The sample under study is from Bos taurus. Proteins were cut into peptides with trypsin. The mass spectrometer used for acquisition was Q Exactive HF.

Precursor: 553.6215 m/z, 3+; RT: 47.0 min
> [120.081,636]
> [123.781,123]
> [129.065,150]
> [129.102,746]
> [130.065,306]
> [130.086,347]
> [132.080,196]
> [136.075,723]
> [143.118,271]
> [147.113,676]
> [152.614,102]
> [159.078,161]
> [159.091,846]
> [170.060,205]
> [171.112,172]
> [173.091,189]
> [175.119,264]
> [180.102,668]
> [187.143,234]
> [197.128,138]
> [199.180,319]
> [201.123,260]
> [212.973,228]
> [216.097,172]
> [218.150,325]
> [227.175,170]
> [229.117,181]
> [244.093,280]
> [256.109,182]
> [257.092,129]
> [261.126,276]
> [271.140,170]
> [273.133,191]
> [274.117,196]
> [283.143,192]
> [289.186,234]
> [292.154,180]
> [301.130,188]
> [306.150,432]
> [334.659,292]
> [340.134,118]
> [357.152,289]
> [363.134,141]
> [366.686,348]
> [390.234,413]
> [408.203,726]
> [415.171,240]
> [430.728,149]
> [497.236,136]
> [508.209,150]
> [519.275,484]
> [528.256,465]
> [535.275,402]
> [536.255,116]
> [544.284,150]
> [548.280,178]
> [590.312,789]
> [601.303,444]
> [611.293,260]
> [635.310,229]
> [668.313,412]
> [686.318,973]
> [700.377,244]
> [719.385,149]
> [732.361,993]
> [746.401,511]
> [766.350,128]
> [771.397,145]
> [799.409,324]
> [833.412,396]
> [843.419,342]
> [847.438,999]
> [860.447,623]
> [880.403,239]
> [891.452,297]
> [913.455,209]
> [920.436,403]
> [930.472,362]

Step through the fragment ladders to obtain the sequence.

Converting the precursor at m/z 553.6215 (3+) to neutral mass gives 1657.843 Da.

Beginning at water plus a proton (19.018), read the y ions from the C-terminus:
y1 147.113: +128.095 = K
y2 218.150: +71.037 = A
y3 289.186: +71.036 = A
y4 390.234: +101.048 = T
y5 519.275: +129.041 = E
y6 590.312: +71.037 = A
y ion 746.401: +156.089 = a gap that could be R, or G + V
y ion 860.447: +114.046 = N
Remainder from the last y ion to MH+: 798.40 = an open gap

Take a proton (1.007) as the start and read the b series from the N-terminus:
b2 301.130: +300.123 = a gap that could be H + Y, or N + W
b ion 415.171: +114.041 = a gap consistent with N, or G + G
b ion 528.256: +113.085 = L/I
b ion 686.318: +158.062 = a gap that could be A + S, or G + T
b ion 799.409: +113.091 = L/I
b ion 913.455: +114.046 = N

Together the steps give [300.123][114.041]L[158.062]LN[156.089]AETAAK, with each open stretch written as its mass. Any L could be I.

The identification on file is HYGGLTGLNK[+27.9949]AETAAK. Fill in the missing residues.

300.123: HY, 300.122 by calculation
114.041: GG, 114.043 by calculation
158.062: TG, 158.069 by calculation
156.089: K[+27.9949], 156.090 by calculation
Total: 1657.842 Da calculated, 1657.843 Da from the precursor.

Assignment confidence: probable
Peak labels: 129.102 -> y1-H2O; 130.086 -> y1-NH3; 136.075 -> immonium Y; 143.118 -> internal GL-CO; 147.113 -> y1; 171.112 -> internal GL; 173.091 -> internal TA; 201.123 -> y2-NH3; 218.150 -> y2; 271.140 -> internal NK[+27.9949]; 273.133 -> a2; 289.186 -> y3; 301.130 -> b2; 306.150 -> b6-H2O++; 334.659 -> b7-H2O++; 340.134 -> b3-H2O; 390.234 -> y4; 415.171 -> b4; 430.728 -> y8++; 519.275 -> y5; 528.256 -> b5; 535.275 -> b10++; 590.312 -> y6; 611.293 -> b6-H2O; 635.310 -> b12++; 668.313 -> b7-H2O; 686.318 -> b7; 746.401 -> y7; 799.409 -> b8; 843.419 -> y8-NH3; 860.447 -> y8; 913.455 -> b9